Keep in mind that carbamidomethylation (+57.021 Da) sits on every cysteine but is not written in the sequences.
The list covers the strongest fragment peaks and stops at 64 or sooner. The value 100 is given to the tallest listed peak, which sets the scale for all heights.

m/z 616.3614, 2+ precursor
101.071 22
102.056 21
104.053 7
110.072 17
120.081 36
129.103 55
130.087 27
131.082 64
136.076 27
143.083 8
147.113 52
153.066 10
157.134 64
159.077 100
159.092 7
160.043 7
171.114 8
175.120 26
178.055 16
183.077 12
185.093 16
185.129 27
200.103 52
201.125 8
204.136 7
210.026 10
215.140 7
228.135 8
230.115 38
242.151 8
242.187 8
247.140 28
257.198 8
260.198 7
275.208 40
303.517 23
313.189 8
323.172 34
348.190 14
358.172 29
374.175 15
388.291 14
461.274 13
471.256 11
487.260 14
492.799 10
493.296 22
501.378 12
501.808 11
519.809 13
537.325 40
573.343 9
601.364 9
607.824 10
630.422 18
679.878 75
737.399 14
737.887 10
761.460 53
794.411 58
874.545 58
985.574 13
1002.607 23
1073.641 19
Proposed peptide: SAAQLMELIKK, probability 0.99
Calculated mass: 1230.7006 Da; Mass error: +6.2 ppm; Intensity explained: 58%; Protein: Dihydroxy-acid dehydratase (ilvD, A0ABT6TIQ8); Measured neutral mass: 1230.708 Da
Identified fragments:
101.071 22 imm Q
102.056 21 imm E
104.053 7 imm M
110.072 17 ?
120.081 36 ?
129.103 55 y1-H2O
130.087 27 y1-NH3
131.082 64 a2
136.076 27 ?
143.083 8 internal-AA
147.113 52 y1
153.066 10 ?
157.134 64 ?
159.077 100 b2
159.092 7 ?
160.043 7 ?
171.114 8 ?
175.120 26 ?
178.055 16 ?
183.077 12 ?
185.093 16 ?
185.129 27 ?
200.103 52 internal-AQ
201.125 8 ?
204.136 7 ?
210.026 10 ?
215.140 7 ?
228.135 8 ?
230.115 38 b3
242.151 8 internal-QL
242.187 8 internal-IK
247.140 28 ?
257.198 8 y2-H2O
260.198 7 ?
275.208 40 y2
303.517 23 ?
313.189 8 internal-AQL
323.172 34 ?
348.190 14 ?
358.172 29 b4
374.175 15 internal-LME
388.291 14 y3
461.274 13 ?
471.256 11 b5
487.260 14 internal-LMEL
492.799 10 y8-H2O^2+
493.296 22 y8-NH3^2+
501.378 12 y4
501.808 11 y8^2+
519.809 13 ?
537.325 40 y9^2+
573.343 9 ?
601.364 9 ?
607.824 10 ?
630.422 18 y5
679.878 75 ?
737.399 14 ?
737.887 10 ?
761.460 53 y6
794.411 58 ?
874.545 58 y7
985.574 13 y8-NH3
1002.607 23 y8
1073.641 19 y9

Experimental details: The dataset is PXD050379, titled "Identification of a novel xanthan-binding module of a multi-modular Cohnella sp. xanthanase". The analysed material came from Cohnella sp. Recorded for this sample: strain: 56 VKM B-36720; genome: JAZDQE000000000; material: culture supernatant (secretome); extract: in-gel tryptic digest. The enzyme used for digestion was trypsin. The instrument was Q Exactive HF, and the fragmentation method was HCD.